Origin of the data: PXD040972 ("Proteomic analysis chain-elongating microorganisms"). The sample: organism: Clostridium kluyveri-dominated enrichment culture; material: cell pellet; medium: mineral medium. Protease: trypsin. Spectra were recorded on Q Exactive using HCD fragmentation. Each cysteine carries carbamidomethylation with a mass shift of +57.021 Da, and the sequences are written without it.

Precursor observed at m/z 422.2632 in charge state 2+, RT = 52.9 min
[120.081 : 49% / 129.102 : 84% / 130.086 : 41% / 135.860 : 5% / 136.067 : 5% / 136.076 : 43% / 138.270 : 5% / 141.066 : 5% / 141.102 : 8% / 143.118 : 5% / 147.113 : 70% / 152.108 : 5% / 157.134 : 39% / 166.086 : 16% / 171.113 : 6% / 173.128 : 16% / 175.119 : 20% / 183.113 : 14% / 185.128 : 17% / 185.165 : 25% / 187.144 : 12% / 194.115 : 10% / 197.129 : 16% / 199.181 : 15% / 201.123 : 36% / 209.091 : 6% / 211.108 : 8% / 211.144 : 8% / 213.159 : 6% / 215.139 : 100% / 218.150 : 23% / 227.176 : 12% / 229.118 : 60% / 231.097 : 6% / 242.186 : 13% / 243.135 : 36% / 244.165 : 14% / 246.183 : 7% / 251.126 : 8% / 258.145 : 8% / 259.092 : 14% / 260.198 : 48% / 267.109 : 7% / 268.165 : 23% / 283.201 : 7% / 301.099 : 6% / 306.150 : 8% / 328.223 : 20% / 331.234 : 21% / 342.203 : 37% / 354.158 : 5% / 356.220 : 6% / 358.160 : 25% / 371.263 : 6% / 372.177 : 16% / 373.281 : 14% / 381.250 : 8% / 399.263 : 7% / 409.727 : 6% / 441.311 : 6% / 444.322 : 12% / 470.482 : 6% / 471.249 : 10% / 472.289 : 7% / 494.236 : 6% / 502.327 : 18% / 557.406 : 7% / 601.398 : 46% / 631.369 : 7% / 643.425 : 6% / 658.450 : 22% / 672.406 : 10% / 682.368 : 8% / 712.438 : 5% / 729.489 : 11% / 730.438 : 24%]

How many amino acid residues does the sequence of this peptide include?
Length: 7 residues.

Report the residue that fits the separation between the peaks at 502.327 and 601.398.
Spacing 99.071 -> valine (V), residue mass 99.068.

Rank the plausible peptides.
LEVEIIK
Estimated probability: 99%

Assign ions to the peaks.
129.10 is y1-H2O, 130.09 is y1-NH3, 147.11 is y1, 215.14 is a2, 242.19 is y2-H2O, 243.14 is b2, 260.20 is y2, 342.20 is b3, 356.22 is internal-EII, 358.16 is internal-EVE, 373.28 is y3, 471.25 is b4, 502.33 is y4, 601.40 is y5, 712.44 is y6-H2O, 730.44 is y6

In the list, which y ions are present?
y1, y2, y3, y4, y5 and y6.